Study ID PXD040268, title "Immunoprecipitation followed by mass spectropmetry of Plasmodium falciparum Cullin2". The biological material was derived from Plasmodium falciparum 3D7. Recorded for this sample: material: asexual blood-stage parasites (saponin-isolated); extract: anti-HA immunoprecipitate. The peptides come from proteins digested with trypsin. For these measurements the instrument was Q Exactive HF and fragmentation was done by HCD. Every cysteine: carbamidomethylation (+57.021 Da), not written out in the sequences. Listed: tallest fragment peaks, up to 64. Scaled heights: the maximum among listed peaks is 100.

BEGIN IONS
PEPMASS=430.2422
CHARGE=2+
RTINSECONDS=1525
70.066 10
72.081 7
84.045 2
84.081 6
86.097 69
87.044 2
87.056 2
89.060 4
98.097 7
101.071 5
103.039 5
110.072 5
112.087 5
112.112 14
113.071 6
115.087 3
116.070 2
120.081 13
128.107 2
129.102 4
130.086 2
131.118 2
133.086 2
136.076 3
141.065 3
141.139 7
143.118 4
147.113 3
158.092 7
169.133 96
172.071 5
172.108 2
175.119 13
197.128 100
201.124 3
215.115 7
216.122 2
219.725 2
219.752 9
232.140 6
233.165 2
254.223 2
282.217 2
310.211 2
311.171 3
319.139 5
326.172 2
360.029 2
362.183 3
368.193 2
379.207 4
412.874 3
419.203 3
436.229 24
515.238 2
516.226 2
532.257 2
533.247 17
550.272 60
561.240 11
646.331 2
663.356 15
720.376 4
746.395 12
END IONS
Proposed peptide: [+26.0157]-LGINGFGR, fairly high, 85%
Mass error: -1.6 ppm; Matched intensity: 75%; Protein's organism: Plasmodium falciparum; Order taken from the database: none
Ions assigned:
- b2, 197.128
- a2, 169.133
- immonium L/I, 86.097
- y5, 550.272
- y4, 436.229
- y5-NH3, 533.247
- y6, 663.356
- a1, 112.112
- immonium F, 120.081
- y1, 175.119
- y2-NH3, 215.115
- y1-NH3, 158.092
- y2, 232.140
- int(NG), 172.071
- int(NGF), 319.139
- immonium R-NH3, 112.087
- y3, 379.207
- y7, 720.376
- y4-NH3, 419.203
- y3-NH3, 362.183
- y6-NH3, 646.331
- immonium N, 87.056
- b3, 310.211
- a3, 282.217